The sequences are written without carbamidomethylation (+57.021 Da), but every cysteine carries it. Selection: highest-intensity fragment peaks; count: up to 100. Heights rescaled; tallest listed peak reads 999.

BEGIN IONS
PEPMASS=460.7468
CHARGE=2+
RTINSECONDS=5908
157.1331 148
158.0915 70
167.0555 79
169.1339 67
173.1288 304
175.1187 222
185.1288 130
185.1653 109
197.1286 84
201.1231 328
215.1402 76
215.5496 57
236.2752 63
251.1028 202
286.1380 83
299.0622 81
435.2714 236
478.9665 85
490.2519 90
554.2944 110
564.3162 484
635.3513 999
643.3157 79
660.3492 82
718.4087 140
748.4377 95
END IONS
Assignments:
ion	m/z
y1	175.1187
y3	435.2714
y4	564.3162
y5	635.3513
y6	748.4377
b3	286.1380
y1-NH3	158.0915
int. IA-CO	157.1331
int. IA	185.1288
Top hit: GDIAEFLR (secure, 99%)
Molecular formula: C41H65N11O13
Monoisotopic mass: 919.4763 Da
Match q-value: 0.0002
Organism: Aquifex aeolicus
Neutral mass: 919.479 Da
Residues whose order the peaks leave open: G1-D2, F6-L7

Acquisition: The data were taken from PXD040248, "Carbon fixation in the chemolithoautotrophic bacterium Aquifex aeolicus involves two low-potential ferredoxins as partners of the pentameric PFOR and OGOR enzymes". Material from Aquifex aeolicus was analysed. Experimental condition: strain: VF5; material: cells; medium: SME mineral medium with thiosulfate under H2/CO2; time: late exponential phase; extract: total protein extract (5% SDS), S-Trap digestion. The enzyme used for digestion was trypsin. Instrument: Q Exactive, HCD.